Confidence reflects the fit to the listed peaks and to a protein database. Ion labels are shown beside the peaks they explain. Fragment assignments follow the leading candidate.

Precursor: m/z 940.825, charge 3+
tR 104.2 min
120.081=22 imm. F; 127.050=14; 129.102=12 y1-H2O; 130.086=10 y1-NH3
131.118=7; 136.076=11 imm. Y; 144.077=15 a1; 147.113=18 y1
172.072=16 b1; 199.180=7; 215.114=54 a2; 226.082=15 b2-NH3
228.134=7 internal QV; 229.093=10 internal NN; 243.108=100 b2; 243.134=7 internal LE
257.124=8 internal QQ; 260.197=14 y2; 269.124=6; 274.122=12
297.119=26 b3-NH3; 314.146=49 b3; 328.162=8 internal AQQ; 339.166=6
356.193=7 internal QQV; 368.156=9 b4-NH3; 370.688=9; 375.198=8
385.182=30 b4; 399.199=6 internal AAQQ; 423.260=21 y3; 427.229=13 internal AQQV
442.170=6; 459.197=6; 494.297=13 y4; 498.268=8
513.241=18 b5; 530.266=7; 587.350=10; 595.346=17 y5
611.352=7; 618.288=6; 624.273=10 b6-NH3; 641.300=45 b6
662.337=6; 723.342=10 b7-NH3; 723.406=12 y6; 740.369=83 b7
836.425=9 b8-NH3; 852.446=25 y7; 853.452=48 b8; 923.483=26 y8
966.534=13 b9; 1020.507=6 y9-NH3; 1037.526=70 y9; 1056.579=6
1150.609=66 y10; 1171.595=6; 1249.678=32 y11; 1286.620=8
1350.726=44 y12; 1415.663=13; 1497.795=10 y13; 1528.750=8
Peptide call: [+57.0215]-NAAAQQVLLENNFTVINAEQTAYLK - weak

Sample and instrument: Proteins were cut into peptides with trypsin. Data were collected with HCD fragmentation on Orbitrap Exploris 480.